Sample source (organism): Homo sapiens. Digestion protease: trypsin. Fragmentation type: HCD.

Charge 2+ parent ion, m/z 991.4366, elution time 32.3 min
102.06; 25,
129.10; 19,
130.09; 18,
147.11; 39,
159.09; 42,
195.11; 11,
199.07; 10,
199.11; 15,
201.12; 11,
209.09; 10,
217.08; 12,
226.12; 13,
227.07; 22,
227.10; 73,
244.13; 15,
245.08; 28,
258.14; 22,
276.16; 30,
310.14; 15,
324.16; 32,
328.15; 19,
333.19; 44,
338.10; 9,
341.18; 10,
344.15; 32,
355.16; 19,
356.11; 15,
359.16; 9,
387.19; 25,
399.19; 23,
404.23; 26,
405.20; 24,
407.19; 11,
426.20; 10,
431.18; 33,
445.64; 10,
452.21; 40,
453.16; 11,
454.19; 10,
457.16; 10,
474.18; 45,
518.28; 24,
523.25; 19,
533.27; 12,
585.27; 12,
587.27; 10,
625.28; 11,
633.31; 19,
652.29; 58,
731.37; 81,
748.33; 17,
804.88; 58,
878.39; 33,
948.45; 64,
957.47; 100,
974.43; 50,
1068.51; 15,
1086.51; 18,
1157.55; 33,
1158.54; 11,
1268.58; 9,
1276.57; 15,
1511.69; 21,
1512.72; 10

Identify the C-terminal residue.
K, lysine.

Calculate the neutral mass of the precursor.
1980.859 Da; that is (m/z − 1.00728) times 2.

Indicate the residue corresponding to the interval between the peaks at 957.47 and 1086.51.
The peaks are 129.04 apart, matching glutamate (E) with residue mass 129.04.

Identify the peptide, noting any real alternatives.
EDEPPEQAEPEPTEAWK
How sure: 0.99

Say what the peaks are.
| m/z | ion |
|---|---|
| 147.11 | y1 |
| 333.19 | y2 |
| 404.23 | y3 |
| 533.27 | y4 |
| 731.37 | y6 |
| 957.47 | y8 |
| 1086.51 | y9 |
| 1157.55 | y10 |
| 1511.69 | y13 |
| 804.88 | y14²⁺ |
| 245.08 | b2 |
| 129.10 | y1-H2O |
| 130.09 | y1-NH3 |
| 1068.51 | y9-H2O |
| 1268.58 | y11-NH3 |
| 227.07 | b2-H2O |
| 356.11 | b3-H2O |
| 453.16 | b4-H2O |
| 102.06 | a1 |
| 217.08 | a2 |
| 310.14 | internal EPT-H2O |
| 324.16 | internal EPP |
| 328.15 | internal EPT |
| 355.16 | internal PEQ |
| 399.19 | internal PTEA |
| 426.20 | internal PEQA |
| 452.21 | internal PPEQ |
| 523.25 | internal PPEQA |
| 585.27 | internal PTEAW |
| 625.28 | internal PEPTEA |
| 652.29 | internal PPEQAE |
| 159.09 | W immonium |

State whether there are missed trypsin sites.
No missed cleavages.

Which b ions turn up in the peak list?
b2.

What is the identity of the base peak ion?
The signal at m/z 957.47 is annotated y8: the last 8 residues (PEPTEAWK), charge 1+.